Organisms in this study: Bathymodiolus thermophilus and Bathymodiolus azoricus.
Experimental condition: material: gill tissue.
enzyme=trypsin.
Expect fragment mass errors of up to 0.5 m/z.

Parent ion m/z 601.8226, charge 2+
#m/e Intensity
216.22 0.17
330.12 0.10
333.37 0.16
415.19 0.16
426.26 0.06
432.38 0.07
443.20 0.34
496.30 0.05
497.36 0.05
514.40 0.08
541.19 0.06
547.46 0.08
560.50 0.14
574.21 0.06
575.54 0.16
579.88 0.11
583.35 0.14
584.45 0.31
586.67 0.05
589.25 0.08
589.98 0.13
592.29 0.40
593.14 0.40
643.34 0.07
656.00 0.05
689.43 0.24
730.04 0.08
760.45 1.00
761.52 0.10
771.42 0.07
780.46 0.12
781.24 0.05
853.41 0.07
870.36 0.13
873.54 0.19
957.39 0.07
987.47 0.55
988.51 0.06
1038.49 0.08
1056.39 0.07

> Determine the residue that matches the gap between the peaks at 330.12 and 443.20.
It works out to 113.08, which fits leucine or isoleucine (L/I) (residue mass 113.08).

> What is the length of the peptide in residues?
11 residues long.

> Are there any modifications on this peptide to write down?
Modifications to report: none.

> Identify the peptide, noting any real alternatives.
SQNIAEQVSVK (99%)

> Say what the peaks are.
b2 = 216.22, b3 = 330.12, y3 = 333.37, a4 or y4-17 = 415.19, b4-17 = 426.26, y4 = 432.38, b4 = 443.20, b5-18 = 496.30, b5 = 514.40, y5 = 560.50, b6 = 643.34, y6 = 689.43, y7 = 760.45, y7 iso1 = 761.52, b7 = 771.42, b8-17 = 853.41, b8 = 870.36, y8 = 873.54, b9 = 957.39, y9 = 987.47, y9 iso1 = 988.51, b10-18 = 1038.49, b10 = 1056.39

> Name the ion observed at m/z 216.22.
The signal at m/z 216.22 is annotated b2: the first 2 residues (SQ), charge 1+.

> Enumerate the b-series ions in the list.
b2, b3, b4, b5, b6, b7, b8, b9 and b10.

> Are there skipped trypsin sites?
None.

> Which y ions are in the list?
y3, y4, y5, y6, y7, y8 and y9.